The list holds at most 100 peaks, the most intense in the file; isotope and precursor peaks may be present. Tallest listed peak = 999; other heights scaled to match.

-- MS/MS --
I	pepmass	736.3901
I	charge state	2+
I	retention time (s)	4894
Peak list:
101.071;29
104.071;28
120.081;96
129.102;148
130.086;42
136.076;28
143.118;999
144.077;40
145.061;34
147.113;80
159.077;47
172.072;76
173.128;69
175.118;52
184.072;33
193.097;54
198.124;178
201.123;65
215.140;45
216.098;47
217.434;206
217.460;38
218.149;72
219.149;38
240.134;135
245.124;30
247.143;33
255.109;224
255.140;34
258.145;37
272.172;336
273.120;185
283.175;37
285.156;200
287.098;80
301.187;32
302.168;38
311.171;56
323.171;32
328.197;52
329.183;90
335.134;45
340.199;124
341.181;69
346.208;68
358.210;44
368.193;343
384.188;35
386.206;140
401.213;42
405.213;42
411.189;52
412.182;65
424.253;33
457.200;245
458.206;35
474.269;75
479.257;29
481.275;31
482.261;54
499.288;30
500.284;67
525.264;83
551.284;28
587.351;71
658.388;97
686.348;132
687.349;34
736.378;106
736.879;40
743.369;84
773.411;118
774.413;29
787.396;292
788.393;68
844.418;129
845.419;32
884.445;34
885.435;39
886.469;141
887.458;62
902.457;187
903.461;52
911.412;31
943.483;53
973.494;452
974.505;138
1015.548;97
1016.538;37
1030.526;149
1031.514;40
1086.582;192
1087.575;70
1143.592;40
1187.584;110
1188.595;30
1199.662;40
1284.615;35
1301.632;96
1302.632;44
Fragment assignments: 175.118 -> y1+, 272.172 -> y2+, 401.213 -> y3+, 500.284 -> y4+, 686.348 -> y6+, 787.396 -> y7+, 886.469 -> y8+, 973.494 -> y9+, 1086.582 -> y10+, 1199.662 -> y11+, 172.072 -> b2+, 273.120 -> b3+, 386.206 -> b4+, 499.288 -> b5+, 384.188 -> y3-NH3+, 255.109 -> b3-H2O+, 368.193 -> b4-H2O+, 481.275 -> b5-H2O+, 144.077 -> a2+, 245.124 -> a3+, 358.210 -> a4+, 240.134 -> int VTG-H2O, 258.145 -> int VTG, 687.349 -> y6+ isotope, 788.393 -> y7+ isotope, 974.505 -> y9+ isotope
Matches:
1. (+57.02)-GGTLLSVTGEVEPR 60%

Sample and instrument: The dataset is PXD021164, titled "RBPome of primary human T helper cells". Taxon: Homo sapiens. Experimental condition: material: CD4+ T helper cells (TH0 culture); treatment: UV crosslinking; extract: oligo-dT RNA interactome capture eluate, RNase treated. The proteins were cleaved with trypsin. Which instrument and fragmentation? Q Exactive HF and HCD.